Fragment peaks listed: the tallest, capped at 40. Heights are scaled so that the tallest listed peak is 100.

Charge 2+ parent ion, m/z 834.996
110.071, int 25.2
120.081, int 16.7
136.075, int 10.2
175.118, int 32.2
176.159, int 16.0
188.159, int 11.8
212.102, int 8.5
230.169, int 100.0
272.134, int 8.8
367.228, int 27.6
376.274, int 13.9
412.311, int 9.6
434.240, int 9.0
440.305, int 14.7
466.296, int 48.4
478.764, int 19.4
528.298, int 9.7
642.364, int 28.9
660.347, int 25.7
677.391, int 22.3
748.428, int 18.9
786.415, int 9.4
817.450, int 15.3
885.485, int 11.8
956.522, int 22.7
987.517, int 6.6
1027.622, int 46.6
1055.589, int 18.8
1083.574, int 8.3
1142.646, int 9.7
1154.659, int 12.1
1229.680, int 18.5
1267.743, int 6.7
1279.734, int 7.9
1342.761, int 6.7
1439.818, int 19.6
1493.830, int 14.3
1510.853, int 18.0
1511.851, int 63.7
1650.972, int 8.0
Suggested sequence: [TMT6plex]-PLSDGSVAVVLLNR, secure
PTMs: a TMT 6/10/11-plex tag on the N-terminus
Intensity explained: 45%
Species: Nematostella vectensis
Neutral mass: 1667.977 Da
Residues the ladder does not order: G5-S6, L12-N13
Peaks accounted for: 230.169 [cleaved tag], 1027.622 [y10], 175.118 [y1], 642.364 [b4], 956.522 [b8], 1055.589 [b9], 1229.680 [y12], 440.305 [b2], 1154.659 [b10], 885.485 [b7], 1142.646 [y11], 412.311 [a2], 786.415 [b6], 272.134 [y2-NH3], 1267.743 [b11], 1342.761 [y13]

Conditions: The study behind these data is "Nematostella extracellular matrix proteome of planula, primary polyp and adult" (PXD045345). Derived from Nematostella vectensis. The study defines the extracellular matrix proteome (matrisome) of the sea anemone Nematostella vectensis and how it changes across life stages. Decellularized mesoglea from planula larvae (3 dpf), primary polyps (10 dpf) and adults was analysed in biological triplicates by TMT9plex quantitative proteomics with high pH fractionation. Sample details: material: decellularized mesoglea (extracellular matrix). The peptides come from proteins digested with trypsin. The experiment used Q Exactive as its mass spectrometer.